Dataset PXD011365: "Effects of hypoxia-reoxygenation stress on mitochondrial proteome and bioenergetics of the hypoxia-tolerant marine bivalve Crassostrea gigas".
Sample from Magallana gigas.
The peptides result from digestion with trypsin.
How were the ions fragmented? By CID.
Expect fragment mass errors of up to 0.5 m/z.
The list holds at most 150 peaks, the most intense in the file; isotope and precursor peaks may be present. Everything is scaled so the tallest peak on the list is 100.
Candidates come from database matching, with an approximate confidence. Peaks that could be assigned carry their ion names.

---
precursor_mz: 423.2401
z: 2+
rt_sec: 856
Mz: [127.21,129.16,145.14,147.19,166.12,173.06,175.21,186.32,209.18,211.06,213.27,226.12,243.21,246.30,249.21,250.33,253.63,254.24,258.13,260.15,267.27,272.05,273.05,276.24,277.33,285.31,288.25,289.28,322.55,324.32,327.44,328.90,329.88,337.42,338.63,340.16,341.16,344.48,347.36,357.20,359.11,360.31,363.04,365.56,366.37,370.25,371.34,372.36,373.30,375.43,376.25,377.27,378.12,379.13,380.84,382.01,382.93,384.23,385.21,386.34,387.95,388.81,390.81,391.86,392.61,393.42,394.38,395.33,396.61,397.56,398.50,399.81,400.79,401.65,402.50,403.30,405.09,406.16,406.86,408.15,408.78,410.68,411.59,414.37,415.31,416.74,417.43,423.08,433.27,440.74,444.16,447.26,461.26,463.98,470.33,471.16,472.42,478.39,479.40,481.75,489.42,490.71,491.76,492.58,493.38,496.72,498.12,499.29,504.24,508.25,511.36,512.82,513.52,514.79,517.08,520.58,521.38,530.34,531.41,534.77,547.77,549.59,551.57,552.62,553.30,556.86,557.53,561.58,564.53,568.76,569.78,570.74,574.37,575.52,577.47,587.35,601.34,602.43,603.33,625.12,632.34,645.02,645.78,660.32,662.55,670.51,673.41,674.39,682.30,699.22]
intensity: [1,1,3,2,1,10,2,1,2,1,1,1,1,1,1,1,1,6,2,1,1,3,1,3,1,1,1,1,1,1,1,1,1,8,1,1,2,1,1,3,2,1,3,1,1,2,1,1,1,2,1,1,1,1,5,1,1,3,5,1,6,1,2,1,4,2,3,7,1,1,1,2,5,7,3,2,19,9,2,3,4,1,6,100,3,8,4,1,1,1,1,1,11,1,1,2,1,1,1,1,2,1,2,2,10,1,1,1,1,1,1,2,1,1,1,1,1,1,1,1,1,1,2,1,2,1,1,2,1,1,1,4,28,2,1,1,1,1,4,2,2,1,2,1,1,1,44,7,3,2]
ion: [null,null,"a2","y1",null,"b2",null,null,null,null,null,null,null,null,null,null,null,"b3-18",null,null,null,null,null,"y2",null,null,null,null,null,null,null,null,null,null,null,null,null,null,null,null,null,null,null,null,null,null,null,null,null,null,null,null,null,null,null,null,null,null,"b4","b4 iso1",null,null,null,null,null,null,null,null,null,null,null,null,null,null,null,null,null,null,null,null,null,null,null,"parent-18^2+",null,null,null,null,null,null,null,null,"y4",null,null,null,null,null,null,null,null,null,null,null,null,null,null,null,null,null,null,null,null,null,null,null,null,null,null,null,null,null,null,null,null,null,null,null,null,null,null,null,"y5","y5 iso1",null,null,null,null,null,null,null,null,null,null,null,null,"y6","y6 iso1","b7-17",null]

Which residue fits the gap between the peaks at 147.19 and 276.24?
A gap of 129.05 fits glutamate (E), residue mass 129.04.

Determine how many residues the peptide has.
Length: 8 residues.

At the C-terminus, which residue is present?
Residue: lysine (K).

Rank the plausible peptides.
1) ATVLNAEK - 99%

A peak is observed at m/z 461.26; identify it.
At m/z 461.26 the ion is y4, which denotes the last 4 residues (NAEK), charge 1+.

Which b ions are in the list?
b2 and b4.

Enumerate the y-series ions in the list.
y1, y2, y4, y5 and y6.

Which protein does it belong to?
Uncharacterized protein (A0A8W8NR62), residues 395 to 402.